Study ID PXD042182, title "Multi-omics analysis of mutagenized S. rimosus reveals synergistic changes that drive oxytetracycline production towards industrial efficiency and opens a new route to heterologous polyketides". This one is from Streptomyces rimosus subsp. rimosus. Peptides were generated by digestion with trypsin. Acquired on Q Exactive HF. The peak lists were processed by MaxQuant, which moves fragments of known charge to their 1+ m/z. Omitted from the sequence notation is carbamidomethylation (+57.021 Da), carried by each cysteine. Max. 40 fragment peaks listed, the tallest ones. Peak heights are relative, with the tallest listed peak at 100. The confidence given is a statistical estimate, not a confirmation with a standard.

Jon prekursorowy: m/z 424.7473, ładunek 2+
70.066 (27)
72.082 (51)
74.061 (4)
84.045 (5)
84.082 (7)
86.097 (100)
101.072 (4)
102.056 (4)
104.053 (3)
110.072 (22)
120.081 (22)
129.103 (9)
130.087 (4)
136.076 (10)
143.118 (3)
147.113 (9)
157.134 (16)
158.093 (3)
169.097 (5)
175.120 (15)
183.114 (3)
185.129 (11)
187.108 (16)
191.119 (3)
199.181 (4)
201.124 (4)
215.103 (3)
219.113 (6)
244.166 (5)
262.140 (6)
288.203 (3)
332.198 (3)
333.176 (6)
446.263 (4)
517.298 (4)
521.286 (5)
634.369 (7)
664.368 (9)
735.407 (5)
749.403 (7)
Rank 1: LAFALADK [almost certain, 99%]
Error: -0.4 ppm | Intensity explained: 51% | Neutral mass: 847.480 Da | Residues whose order the peaks leave open: none
Annotated peaks: immonium K-NH3 84.082; immonium L/I 86.097; immonium F 120.081; y1-H2O 129.103; y1-NH3 130.087; y1 147.113; a2 157.134; b2 185.129; int. AF-CO 191.119; int. AF 219.113; y2 262.140; b3 332.198; y3 333.176; y4 446.263; y5 517.298; y6 664.368; y7 735.407